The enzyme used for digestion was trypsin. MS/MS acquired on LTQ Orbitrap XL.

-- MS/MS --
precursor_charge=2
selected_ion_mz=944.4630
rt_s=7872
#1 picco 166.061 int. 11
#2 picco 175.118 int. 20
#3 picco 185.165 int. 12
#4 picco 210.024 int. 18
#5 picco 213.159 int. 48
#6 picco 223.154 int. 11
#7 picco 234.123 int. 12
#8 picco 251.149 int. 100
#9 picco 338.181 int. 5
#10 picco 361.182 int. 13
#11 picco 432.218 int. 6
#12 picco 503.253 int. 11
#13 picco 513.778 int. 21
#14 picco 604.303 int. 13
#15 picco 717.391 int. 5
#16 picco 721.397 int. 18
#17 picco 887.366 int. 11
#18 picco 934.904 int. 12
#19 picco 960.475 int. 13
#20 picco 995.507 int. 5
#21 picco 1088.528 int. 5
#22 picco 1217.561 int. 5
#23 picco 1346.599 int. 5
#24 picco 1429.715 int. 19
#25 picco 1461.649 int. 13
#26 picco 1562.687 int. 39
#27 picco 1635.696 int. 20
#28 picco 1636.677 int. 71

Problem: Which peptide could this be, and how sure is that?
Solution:
* VLITDEEQNELTAAGER, probability 90%

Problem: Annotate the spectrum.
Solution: 213.159 b_2 | 1562.687 y_14 | 175.118 y_1 | 960.475 y_9 | 361.182 y_3 | 1461.649 y_13 | 604.303 y_6 | 185.165 a_2 | 503.253 y_5 | 432.218 y_4 | 1088.528 y_10 | 1217.561 y_11 | 717.391 y_7 | 1346.599 y_12

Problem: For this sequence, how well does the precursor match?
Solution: Calculated m/z 944.4684 implies an error of -5.7 ppm.

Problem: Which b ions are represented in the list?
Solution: b2.